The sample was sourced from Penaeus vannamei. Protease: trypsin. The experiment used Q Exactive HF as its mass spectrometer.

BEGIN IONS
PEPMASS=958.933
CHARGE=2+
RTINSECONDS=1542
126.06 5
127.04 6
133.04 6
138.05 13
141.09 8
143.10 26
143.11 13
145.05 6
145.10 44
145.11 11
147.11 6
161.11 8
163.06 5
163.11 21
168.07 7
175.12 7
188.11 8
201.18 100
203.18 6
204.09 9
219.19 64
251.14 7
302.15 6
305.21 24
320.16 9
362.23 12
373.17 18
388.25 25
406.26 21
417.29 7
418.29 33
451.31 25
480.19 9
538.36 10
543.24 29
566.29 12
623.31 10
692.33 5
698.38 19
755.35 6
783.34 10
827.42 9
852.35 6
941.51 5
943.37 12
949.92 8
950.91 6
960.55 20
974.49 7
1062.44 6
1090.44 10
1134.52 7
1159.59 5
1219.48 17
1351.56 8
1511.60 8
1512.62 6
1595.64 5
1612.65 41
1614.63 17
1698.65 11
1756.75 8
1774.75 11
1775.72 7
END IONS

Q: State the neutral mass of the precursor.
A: 1915.851 Da, calculated as (m/z − 1.00728) × 2.

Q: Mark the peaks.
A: y1+ = 451.31; y3+ = 698.38; y4+ = 827.42; y5+ = 974.49; y6+ = 1134.52; y8+ = 1351.56; y9+ = 1511.60; b1+ = 406.26; b2+ = 566.29; b3+ = 623.31; b4+ = 783.34; b5+ = 943.37; b6+ = 1090.44; b7+ = 1219.48; a4+ = 755.35; a6+ = 1062.44; precursor-H2O++ = 949.92; imm C(cam) = 133.04; cleaved tag = 305.21

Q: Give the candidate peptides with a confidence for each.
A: (itraq8)-TC(cam)GC(cam)C(cam)FEC(cam)SK(itraq8)
Probability correct: 99%

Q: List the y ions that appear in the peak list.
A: y1, y3, y4, y5, y6, y8 and y9.

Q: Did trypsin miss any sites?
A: No site was missed.